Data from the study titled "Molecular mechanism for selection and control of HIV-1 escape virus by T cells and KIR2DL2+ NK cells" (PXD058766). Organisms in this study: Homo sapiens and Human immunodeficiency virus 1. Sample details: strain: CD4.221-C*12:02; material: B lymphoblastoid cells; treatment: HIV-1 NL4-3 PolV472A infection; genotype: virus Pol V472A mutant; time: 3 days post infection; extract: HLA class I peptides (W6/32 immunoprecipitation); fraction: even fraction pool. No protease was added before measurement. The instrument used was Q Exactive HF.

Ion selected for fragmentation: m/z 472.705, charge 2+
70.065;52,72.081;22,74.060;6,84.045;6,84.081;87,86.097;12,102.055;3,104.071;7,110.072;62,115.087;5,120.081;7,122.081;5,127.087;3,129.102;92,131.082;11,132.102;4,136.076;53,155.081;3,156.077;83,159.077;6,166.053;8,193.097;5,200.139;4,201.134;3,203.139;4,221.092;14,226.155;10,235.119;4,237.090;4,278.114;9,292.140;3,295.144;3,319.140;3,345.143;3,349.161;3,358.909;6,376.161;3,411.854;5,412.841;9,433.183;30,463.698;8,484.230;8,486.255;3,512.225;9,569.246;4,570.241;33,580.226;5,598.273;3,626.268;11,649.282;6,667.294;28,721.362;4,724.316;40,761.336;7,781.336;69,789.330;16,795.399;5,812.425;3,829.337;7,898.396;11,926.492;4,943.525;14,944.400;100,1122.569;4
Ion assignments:
156.077 → y1+
319.140 → y2+
376.161 → y3+
433.183 → y4+
570.241 → y5+
667.294 → y6+
724.316 → y7+
781.336 → y8+
221.092 → b2+
278.114 → b3+
512.225 → b5+
569.246 → b6+
626.268 → b7+
789.330 → b8+
193.097 → a2+
484.230 → a5+
598.273 → a7+
761.336 → a8+
463.698 → precursor-H2O++
944.400 → precursor+
127.087 → int. GP-CO
155.081 → int. GP
235.119 → int. PH
292.140 → int. GPH
349.161 → int. GGPH
70.065 → imm P
110.072 → imm H
136.076 → imm Y
Best match: YGGPHGGYH
How sure: secure
Modifications: none
Bond coverage: 8 of 8
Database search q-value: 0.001
Protein: Heterogeneous nuclear ribonucleoprotein L (HNRNPL, P14866)